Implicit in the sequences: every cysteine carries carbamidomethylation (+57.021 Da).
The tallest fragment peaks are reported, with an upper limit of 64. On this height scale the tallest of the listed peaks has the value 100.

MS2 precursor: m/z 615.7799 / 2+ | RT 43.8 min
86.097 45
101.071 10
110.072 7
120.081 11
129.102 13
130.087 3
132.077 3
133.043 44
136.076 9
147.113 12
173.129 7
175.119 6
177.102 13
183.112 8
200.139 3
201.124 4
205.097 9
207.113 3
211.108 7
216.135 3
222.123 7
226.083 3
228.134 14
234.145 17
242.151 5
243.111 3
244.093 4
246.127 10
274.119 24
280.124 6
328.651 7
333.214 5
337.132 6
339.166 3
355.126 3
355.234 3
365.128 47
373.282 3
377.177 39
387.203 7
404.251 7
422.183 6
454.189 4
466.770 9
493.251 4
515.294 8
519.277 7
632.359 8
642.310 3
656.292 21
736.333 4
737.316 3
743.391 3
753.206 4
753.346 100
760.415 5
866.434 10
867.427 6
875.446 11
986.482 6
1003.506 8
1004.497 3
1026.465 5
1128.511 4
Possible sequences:
1. GFCLPPHCSR (confidence 0.99)
Modifications: only the fixed ones
Elemental formula: C52H79N17O14S2
Theoretical neutral mass: 1229.5434 Da
Error: +1.5 ppm
Cleavages seen: 6 of 9
Measured neutral mass: 1229.545 Da
Order not shown by the fragments: G1-F2, P6-H7, C8-S9
Identified fragments: 86.097 immonium L/I, 110.072 immonium H, 120.081 immonium F, 133.043 immonium C(cam), 175.119 y1, 177.102 a2, 205.097 b2, 328.651 y5²⁺, 337.132 a3, 365.128 b3, 377.177 y6²⁺, 422.183 y3, 656.292 y5, 753.346 y6, 866.434 y7, 1026.465 y8
Another precursor seems to contribute: LNQDQLDAVSK, charge 2, m/z 615.82; its peaks: 147.113 y1, 228.134 b2, 234.145 y2, 333.214 y3, 404.251 y4, 519.277 y5, 632.359 y6, 875.446 y8, 1003.506 y9

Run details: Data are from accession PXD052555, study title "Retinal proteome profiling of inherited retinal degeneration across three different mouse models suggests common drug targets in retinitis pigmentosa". The origin of the sample is Mus musculus. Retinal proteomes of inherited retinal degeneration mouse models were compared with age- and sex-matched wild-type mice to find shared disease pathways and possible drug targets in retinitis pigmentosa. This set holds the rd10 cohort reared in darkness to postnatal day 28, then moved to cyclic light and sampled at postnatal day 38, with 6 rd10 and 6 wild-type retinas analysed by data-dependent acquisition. Conditions of this sample: material: retina; genotype: Pde6b rd10 homozygous; health: retinitis pigmentosa model; time: postnatal day 38; setting: dark rearing to postnatal day 28, then cyclic light rearing for 9 days; sex: male. Digestion enzyme: trypsin. Spectra were recorded on Q Exactive using HCD fragmentation.